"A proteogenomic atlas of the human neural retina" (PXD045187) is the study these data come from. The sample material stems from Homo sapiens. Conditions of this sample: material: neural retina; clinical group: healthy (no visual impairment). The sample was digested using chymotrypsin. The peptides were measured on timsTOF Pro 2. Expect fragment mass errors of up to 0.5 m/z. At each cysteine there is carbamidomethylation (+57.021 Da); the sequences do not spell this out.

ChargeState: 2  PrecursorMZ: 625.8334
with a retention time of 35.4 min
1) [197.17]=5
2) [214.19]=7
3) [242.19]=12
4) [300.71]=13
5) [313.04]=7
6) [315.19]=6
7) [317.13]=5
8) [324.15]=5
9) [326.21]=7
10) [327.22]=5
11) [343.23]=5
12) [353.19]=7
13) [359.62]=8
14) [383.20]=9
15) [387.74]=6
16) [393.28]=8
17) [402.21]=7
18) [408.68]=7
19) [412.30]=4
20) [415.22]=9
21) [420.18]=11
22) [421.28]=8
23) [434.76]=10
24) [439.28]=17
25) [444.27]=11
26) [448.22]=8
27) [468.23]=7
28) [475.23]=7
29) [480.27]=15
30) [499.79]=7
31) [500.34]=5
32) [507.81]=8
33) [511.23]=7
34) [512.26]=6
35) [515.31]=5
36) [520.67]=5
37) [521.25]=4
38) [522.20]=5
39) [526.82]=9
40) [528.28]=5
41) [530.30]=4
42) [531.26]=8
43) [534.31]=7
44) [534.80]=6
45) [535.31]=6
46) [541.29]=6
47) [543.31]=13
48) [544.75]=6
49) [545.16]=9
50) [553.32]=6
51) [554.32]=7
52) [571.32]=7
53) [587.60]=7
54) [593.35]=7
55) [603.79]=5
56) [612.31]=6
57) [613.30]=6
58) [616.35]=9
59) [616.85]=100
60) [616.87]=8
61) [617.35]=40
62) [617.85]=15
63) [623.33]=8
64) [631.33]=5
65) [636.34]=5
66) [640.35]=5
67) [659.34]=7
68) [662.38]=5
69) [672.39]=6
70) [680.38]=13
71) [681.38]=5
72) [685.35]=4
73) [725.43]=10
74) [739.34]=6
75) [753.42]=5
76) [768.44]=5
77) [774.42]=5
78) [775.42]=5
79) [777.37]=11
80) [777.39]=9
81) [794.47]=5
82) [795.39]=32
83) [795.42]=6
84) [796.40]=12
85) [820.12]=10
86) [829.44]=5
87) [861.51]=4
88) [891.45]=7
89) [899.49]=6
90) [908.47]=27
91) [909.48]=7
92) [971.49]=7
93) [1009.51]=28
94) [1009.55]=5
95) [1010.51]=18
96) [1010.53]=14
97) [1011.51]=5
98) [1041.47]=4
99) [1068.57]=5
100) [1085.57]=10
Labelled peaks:
ion	m/z
precursor-H2O^2	616.85
y7	795.39
y9	1009.51
y8	908.47
b4-NH3	439.28
y4	480.27
a5 or b10^2	543.31
y6	680.38
b2	242.19
y7-H2O	777.37
b10	1085.57
b9^2	507.81
y5	593.35
a2	214.19
b5	571.32
y8-NH3	891.45
b5-NH3	554.32
b3-NH3	326.21
y8 isotope	909.48
a3	315.19
b8	899.49
b5-H2O	553.32
b6-H2O	640.35
b3	343.23
y6-H2O	662.38
b7-H2O	753.42
y6 isotope	681.38
b10-NH3	1068.57
Peptide candidates: {"QLTIDSLKDAF": "almost certain, 99%"}
Modifications: none
Molecular formula: C56H91N13O19
Calculated monoisotopic mass: 1249.6554 Da
Precursor mass error: -2.5 ppm
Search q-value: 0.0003
Protein: Soluble lamin-associated protein of 75 kDa (FAM169A, Q9Y6X4)
Protein positions: 302-312
Precursor neutral mass: 1249.652 Da